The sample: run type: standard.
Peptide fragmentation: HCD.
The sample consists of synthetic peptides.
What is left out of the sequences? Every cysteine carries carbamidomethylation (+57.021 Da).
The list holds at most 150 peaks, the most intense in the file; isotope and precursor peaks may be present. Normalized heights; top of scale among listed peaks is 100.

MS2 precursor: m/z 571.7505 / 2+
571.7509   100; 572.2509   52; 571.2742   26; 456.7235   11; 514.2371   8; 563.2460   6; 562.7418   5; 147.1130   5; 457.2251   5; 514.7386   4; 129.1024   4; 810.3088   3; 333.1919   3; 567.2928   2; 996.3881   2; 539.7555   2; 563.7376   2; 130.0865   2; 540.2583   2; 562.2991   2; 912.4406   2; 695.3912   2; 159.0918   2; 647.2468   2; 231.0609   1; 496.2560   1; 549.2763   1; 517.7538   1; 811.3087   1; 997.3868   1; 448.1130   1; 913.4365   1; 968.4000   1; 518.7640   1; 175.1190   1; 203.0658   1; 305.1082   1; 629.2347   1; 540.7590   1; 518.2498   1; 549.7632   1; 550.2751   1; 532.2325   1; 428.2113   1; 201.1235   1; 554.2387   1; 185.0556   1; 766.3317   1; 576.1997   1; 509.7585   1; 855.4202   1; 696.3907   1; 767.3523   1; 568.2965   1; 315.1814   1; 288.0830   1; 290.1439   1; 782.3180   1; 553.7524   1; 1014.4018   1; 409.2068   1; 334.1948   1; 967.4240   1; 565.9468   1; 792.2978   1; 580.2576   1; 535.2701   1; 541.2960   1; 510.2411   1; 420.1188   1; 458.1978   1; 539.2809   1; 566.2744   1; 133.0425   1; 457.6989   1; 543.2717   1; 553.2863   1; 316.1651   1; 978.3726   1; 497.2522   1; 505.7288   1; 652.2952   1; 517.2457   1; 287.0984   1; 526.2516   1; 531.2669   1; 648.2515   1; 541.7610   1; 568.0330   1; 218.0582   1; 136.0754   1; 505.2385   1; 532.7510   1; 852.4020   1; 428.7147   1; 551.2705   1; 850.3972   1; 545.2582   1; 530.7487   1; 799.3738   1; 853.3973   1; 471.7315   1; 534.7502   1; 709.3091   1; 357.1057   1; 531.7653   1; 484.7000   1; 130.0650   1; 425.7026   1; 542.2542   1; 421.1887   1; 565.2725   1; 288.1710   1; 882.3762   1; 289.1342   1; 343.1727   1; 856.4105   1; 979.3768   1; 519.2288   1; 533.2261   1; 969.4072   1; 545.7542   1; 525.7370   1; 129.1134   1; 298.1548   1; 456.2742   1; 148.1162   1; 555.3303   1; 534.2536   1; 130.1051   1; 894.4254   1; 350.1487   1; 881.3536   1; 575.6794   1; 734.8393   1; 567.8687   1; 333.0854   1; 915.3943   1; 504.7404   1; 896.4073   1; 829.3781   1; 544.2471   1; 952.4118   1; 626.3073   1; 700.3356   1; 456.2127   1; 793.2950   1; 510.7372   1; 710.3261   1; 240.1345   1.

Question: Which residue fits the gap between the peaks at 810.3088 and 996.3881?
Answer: The residue mass of tryptophan (W) is 186.0793, which matches the gap of 186.0793.

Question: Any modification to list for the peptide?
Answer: None.

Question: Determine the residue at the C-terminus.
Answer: K (lysine).

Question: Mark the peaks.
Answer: 147.1130: y1 +K | 333.1919: y2 +W | 496.2560: y3 +Y | 567.2928: y4 +A | 695.3912: y5 +K | 855.4202: y6 +C | 428.2113: y6(2+) | 912.4406: y7 +G | 456.7235: y7(2+) | 514.2371: y8(2+) +D | 231.0609: b2 +DD | 288.0830: b3 +G | 448.1130: b4 +C | 647.2468: b6 +KA | 810.3088: b7 +Y | 996.3881: b8 +W | 129.1024: y1-H2O | 130.0865: y1-NH3 | 315.1814: y2-H2O | 316.1651: y2-NH3 | 505.7288: y8-NH3(2+) | 629.2347: b6-H2O | 792.2978: b7-H2O | 978.3726: b8-H2O | 203.0658: a2 | 420.1188: a4 | 782.3180: a7 | 968.4000: a8 | 562.7418: precursor-H2O(2+) | 571.7509: precursor(2+) | 218.0582: GC internal | 289.1342: CK internal | 333.0854: DGC internal | 350.1487: YW internal | 421.1887: AYW internal | 133.0425: imm C(cam) | 136.0754: imm Y | 159.0918: imm W | 148.1162: y1+i | 334.1948: y2+i | 428.7147: y6(2+)+i | 457.2251: y7(2+)+i | 514.7386: y8(2+)+i | 563.2460: precursor-H2O(2+)+i | 568.2965: y4+i | 572.2509: precursor(2+)+i | 648.2515: b6+i | 696.3907: y5+i | 793.2950: b7-H2O+i | 811.3087: b7+i | 913.4365: y7+i | 969.4072: a8+i | 979.3768: b8-H2O+i | 997.3868: b8+i

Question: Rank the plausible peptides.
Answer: DDGCKAYWK
Conf.: firm

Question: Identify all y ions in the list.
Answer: y1, y2, y3, y4, y5, y6, y7 and y8.